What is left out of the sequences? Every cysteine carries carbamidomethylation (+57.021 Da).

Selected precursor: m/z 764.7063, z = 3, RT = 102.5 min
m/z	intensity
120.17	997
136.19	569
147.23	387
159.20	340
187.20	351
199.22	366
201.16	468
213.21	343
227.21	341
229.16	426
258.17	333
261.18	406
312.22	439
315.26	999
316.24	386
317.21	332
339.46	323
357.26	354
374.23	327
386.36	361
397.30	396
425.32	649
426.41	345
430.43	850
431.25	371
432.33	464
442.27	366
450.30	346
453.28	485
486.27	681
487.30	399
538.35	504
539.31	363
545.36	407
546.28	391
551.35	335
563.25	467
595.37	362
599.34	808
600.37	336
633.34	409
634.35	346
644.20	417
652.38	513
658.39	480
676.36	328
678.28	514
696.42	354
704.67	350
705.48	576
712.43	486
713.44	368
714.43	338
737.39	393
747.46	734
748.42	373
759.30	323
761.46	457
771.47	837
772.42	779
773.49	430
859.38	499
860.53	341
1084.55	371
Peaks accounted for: 120.17 = imm F; 147.23 = y1; 229.16 = a2; 315.26 = y3; 386.36 = y4; 486.27 = b5 or y11²⁺; 599.34 = b6; 600.37 = b6 iso1; 712.43 = b7; 714.43 = y8; 761.46 = b14²⁺; 771.47 = y9; 859.38 = b8; 860.53 = b8 iso1
Peptide call: [+26.0157]-TETGALIM[+15.9949]IFDSAEGAADAAPAK (prob. 85%)
PTMs: an acetaldehyde adduct on the N-terminus and oxidation on M8; Theoretical neutral mass: 2291.0991 Da; Precursor mass error: -0.9 ppm; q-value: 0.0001; Observed mass: 2291.097 Da; Order taken from the database: T1-L6, I9-E14, A16-A19, P21-A22

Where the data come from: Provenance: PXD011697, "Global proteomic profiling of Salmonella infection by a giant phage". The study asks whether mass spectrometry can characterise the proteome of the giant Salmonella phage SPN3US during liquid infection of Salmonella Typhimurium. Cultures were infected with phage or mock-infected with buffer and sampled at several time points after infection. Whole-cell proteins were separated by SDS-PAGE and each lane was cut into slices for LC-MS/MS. Experimental condition: organism: Salmonella enterica serovar Typhimurium; material: cells; medium: M9CA medium with glucose. Peptides were generated by digestion with trypsin. The peptides were measured on Orbitrap Fusion Lumos. Fragment tolerance: 0.5 m/z.